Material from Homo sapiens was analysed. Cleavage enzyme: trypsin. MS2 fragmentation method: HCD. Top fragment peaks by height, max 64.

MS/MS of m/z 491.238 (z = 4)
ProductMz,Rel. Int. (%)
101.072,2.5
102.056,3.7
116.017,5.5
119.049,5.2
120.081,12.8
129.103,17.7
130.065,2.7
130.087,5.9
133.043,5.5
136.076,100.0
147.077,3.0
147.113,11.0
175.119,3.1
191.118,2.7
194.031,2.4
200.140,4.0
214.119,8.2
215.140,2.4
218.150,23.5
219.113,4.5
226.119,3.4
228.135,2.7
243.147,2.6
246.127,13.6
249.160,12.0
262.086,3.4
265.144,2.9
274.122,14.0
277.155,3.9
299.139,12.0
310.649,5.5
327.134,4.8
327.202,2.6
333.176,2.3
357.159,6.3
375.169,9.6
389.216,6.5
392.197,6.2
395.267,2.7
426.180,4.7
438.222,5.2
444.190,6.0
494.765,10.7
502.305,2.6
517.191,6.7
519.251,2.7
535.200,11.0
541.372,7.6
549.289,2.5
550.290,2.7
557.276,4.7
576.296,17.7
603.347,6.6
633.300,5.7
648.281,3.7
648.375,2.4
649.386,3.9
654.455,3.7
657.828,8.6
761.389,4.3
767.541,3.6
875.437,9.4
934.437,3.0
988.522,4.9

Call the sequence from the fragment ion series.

From precursor m/z 491.238 and charge 4+, the neutral mass comes to 1960.923 Da.

y series, reading in from the C-terminus, initial value water plus a proton (19.018):
y1 147.113: +128.095 = K
y2 218.150: +71.037 = A
y3 333.176: +115.026 = D
y5 633.300: +300.124 = a mass that would fit H + Y, or N + W
y6 761.389: +128.089 = K
y7 875.437: +114.048 = N
y8 988.522: +113.085 = L/I
Last y ion to MH+: 973.41 = a stretch of undetermined residues

Take a proton (1.007) as the start and read the b series from the N-terminus:
b2 274.122: +273.115 = a mass that would fit C(+57.02) + L/I, or S + W
b3 375.169: +101.047 = T
b4 535.200: +160.031 = C(+57.02)
b5 648.281: +113.081 = L/I

Given the precursor mass, the b ion at 648.281 and the y ion at 988.522 break bonds that are 326.13 apart: maybe Y + Y

What the steps support is <gap 273.115>TC[Carbamidomethyl]L<gap 326.13>LNK<gap 300.124>DAK; they leave the rest open. Leu and Ile weigh the same, so both are written L.

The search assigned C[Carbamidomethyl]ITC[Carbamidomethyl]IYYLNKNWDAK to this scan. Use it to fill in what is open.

Gap 273.115 -> C[Carbamidomethyl]I (273.115)
Gap 326.13 -> YY (326.127)
Gap 300.124 -> NW (300.122)
The peptide's calculated mass is 1960.918 Da.

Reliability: 99%
Peak identities: 147.113 y1; 218.150 y2; 333.176 y3; 633.300 y5; 761.389 y6; 875.437 y7; 438.222 y7 2+; 988.522 y8; 494.765 y8 2+; 576.296 y9 2+; 657.828 y10 2+; 274.122 b2; 375.169 b3; 535.200 b4; 648.281 b5; 129.103 y1-H2O; 130.087 y1-NH3; 200.140 y2-H2O; 357.159 b3-H2O; 517.191 b4-H2O; 133.043 a1; 246.127 a2; 215.140 internal IT; 228.135 internal LN; 243.147 internal NK; 249.160 internal IY-CO; 262.086 internal TC[Carbamidomethyl]; 277.155 internal IY; 299.139 internal YY-CO; 327.134 internal YY; 136.076 immonium Y